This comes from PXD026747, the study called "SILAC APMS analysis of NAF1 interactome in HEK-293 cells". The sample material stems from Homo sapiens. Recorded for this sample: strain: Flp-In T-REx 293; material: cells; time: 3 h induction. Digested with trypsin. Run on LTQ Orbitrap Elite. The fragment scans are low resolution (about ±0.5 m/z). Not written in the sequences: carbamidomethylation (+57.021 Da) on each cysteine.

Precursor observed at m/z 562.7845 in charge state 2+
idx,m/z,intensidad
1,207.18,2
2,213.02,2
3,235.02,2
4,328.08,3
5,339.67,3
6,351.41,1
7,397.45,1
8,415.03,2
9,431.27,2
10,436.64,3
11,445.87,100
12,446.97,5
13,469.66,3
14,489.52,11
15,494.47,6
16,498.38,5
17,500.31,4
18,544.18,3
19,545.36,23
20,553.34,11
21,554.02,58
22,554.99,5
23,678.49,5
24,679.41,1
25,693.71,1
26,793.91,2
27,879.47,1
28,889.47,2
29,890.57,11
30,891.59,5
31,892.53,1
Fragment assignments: 431.27 (y3) | 678.49 (y5) | 339.67 (y5++) | 890.57 (y7) | 445.87 (y7++) | 489.52 (y8++) | 545.36 (y4-H2O) | 544.18 (b5-H2O) | 207.18 (a2) | 554.02 (p-H2O++) | 679.41 (y5 M+1) | 891.59 (y7 M+1)
Suggested sequence: FSPDDK[+4.0251]YSR[+6.0201] (0.99)
Modified residues: a SILAC label on K6 and a heavy SILAC label on R9; Calculated monoisotopic mass: 1123.5543 Da; Mass error: +0.1 ppm; Explained intensity: 79%; Precursor neutral mass: 1123.554 Da